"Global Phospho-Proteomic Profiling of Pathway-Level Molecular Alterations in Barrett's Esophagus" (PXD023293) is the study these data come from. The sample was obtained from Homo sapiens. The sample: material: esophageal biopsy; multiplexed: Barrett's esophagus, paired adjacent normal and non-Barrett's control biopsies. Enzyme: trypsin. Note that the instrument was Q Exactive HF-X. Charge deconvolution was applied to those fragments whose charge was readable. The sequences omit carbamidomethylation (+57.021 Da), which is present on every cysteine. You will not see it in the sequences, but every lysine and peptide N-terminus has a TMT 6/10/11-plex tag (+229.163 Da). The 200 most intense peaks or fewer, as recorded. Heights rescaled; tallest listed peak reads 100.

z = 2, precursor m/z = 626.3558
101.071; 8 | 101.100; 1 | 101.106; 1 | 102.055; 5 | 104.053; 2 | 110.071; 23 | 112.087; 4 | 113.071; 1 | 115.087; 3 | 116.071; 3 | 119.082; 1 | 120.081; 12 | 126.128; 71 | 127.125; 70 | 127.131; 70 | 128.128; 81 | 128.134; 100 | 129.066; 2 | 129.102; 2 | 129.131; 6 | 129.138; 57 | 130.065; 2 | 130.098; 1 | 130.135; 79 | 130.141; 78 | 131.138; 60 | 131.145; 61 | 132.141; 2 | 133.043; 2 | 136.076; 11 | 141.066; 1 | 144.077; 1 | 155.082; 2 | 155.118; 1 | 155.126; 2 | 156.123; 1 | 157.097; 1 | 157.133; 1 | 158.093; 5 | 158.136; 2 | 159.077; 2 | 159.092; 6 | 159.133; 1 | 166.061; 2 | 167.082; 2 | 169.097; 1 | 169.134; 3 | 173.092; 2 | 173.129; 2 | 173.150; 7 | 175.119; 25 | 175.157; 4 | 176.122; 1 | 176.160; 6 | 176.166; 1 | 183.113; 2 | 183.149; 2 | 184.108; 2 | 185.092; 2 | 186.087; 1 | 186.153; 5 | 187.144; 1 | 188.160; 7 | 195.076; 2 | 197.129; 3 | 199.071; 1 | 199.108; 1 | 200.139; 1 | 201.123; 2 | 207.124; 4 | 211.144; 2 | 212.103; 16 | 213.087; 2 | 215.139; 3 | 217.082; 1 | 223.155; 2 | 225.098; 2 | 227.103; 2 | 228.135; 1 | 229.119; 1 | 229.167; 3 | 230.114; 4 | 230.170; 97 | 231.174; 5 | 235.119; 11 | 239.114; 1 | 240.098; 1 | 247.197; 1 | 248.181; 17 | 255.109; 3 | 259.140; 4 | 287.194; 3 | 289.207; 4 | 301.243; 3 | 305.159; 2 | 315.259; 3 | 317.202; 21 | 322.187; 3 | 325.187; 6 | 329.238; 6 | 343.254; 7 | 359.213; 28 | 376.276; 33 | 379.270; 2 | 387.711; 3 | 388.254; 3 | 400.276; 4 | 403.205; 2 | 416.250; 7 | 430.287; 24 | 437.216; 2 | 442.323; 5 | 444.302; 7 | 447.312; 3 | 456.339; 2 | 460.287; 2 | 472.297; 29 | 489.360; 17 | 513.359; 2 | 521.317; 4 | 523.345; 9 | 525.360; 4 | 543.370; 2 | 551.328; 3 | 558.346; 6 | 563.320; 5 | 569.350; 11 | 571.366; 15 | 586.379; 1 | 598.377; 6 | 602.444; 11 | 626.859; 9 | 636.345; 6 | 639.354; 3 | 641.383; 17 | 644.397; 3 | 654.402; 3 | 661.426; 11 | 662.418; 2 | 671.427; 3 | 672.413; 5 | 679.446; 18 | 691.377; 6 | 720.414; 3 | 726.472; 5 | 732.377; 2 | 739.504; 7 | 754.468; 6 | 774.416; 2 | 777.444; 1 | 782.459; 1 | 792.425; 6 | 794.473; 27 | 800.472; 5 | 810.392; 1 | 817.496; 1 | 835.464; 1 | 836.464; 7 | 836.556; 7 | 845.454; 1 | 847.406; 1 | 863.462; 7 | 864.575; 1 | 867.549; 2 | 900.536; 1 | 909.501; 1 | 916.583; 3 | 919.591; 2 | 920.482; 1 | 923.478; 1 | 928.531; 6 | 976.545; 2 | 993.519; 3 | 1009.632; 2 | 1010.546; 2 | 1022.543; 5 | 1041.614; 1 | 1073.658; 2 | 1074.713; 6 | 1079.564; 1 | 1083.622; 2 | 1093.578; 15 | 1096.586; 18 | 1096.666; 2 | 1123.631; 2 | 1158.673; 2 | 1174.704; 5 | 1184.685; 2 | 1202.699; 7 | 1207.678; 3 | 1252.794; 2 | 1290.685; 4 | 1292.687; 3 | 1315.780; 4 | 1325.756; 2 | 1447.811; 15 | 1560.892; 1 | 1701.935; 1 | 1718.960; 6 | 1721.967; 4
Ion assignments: y1 +R 175.119, y4 +ALT 460.287, y7 +FQT 836.464, b1 +W 416.250, b2 +F 563.320, b3 +Q 691.377, b4 +T 792.425, b5 +A 863.462, b6 +L 976.545, y1-17 158.093, y2-17 259.140, b4-18 774.416, b5-18 845.454, a1 388.254, a5 835.464, imm. Q 101.071, imm. R-17 112.087, imm. F 120.081, imm. W 159.092, tag ion 230.170, reporter ion 126.128, reporter ion 127.125, reporter ion 127.131, reporter ion 128.128, reporter ion 128.134, reporter ion 129.131, reporter ion 129.138, reporter ion 130.135, reporter ion 130.141, reporter ion 131.138, reporter ion 131.145, reporter ion M+1 132.141, y1 M+1 176.122, tag ion M+1 231.174
Best hit: WFQTALTR
Confidence: 90%
Molecular formula: C56[13C]4H91N14[15N]O14; Cleavages seen: 7 of 7; Taxon: Homo sapiens; Neutral mass: 1250.697 Da; Stretches of unproven order: none